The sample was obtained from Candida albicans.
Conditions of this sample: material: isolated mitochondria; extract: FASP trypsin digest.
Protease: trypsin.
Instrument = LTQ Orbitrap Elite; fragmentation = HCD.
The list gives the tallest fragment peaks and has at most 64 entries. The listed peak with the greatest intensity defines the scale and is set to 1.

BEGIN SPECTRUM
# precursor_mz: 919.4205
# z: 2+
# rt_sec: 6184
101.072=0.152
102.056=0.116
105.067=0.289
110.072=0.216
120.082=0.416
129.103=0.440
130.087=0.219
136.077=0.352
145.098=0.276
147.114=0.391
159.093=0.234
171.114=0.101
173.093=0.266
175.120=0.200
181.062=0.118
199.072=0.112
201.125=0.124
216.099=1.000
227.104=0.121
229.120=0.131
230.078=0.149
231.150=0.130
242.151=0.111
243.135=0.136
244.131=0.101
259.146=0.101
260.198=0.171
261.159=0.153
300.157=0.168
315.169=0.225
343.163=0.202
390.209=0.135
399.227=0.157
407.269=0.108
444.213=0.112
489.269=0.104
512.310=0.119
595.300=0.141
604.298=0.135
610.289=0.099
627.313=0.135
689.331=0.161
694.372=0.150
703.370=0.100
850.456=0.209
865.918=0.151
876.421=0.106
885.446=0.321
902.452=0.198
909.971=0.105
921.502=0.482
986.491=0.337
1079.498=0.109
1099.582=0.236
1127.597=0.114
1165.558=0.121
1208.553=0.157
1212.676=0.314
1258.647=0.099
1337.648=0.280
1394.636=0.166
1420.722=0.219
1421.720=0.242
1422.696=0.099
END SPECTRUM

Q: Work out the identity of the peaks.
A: imm(Q) = 101.072, imm(E) = 102.056, imm(F) = 120.082, y1-H2O = 129.103, y1-NH3 = 130.087, y1 = 147.114, imm(W) = 159.093, b2-NH3 = 199.072, b2 = 216.099, y2 = 260.198, b3 = 315.169, int. NDI = 343.163, b4 = 444.213, y4 = 489.269, y5 = 604.298, y6 = 703.370, y9 = 1079.498, y10 = 1208.553, y11 = 1394.636

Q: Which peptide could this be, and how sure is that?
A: SQVEWENDFVDNDIK
ID confidence: near certain

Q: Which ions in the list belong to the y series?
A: y1, y2, y4, y5, y6, y9, y10 and y11.

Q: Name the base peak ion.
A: What appears at m/z 216.099 is b2, namely the first 2 residues (SQ), charge 1+.

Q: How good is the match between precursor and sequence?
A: +5.3 ppm, based on a calculated m/z of 919.4156.

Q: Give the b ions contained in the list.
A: b2, b3 and b4.